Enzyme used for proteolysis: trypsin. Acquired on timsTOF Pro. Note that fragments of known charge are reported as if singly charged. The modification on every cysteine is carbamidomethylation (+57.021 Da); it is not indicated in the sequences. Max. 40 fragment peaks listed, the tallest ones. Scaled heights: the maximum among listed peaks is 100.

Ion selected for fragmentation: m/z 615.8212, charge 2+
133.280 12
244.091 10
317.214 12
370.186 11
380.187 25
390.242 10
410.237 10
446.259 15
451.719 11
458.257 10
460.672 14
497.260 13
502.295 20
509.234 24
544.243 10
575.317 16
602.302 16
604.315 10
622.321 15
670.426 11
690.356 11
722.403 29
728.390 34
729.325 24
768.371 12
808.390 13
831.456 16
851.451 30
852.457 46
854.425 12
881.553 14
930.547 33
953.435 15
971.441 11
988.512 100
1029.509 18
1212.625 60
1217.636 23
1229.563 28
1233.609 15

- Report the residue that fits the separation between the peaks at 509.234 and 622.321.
  Gap 113.087: leucine or isoleucine (L/I), residue mass 113.084.

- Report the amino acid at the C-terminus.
  The residue is lysine (K).

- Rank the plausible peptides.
  ELHELYEGLK - 0.99

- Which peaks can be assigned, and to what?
  y_3 = 317.214 | b_3 = 380.187 | y_4 = 446.259 | b_4 = 509.234 | b_5-H2O = 604.315 | b_5 = 622.321 | y_6 = 722.403 | y_7 = 851.451 | b_8-H2O = 953.435 | b_8 = 971.441 | y_8 = 988.512

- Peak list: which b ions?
  b3, b4, b5 and b8.

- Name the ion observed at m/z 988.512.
  At m/z 988.512: y_8, corresponding to the last 8 residues (HELYEGLK), charge 1+.

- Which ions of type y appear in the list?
  y3, y4, y6, y7 and y8.